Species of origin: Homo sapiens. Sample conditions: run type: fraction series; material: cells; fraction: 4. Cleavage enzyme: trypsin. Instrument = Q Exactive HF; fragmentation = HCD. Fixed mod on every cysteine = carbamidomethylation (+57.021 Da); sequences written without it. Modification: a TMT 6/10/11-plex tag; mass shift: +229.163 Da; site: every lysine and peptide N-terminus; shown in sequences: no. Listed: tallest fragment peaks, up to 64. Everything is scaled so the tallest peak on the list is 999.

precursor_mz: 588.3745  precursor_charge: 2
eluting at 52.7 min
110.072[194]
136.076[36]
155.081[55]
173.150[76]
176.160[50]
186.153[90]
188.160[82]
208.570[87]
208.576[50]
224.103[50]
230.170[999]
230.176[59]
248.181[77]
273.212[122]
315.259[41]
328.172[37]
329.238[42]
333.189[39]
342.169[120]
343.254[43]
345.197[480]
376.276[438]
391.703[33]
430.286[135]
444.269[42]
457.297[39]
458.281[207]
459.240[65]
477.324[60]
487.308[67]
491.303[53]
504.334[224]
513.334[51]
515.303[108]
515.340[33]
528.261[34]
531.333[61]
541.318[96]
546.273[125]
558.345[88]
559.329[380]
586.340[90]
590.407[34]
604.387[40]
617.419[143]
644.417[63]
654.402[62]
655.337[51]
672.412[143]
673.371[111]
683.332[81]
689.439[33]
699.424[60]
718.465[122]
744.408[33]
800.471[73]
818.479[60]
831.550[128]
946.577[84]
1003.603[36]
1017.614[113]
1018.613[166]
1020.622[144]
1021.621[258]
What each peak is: 376.276 y1, 477.324 y2, 590.407 y3, 718.465 y5, 831.550 y6, 345.197 b1, 458.281 b2, 515.303 b3, 586.340 b4, 699.424 b5, 800.471 b6, 644.417 y4-NH3, 430.286 a2, 487.308 a3, 558.345 a4, 230.170 intact tag
ID: DLGAITK (95%)
Modified residues: only the fixed ones
Molecular formula: C47[13C]8H96N10[15N]2O15
Precursor mass error: +1.5 ppm
Intensity explained: 43%
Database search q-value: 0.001
Precursor neutral mass: 1174.734 Da
Residues whose order the peaks leave open: none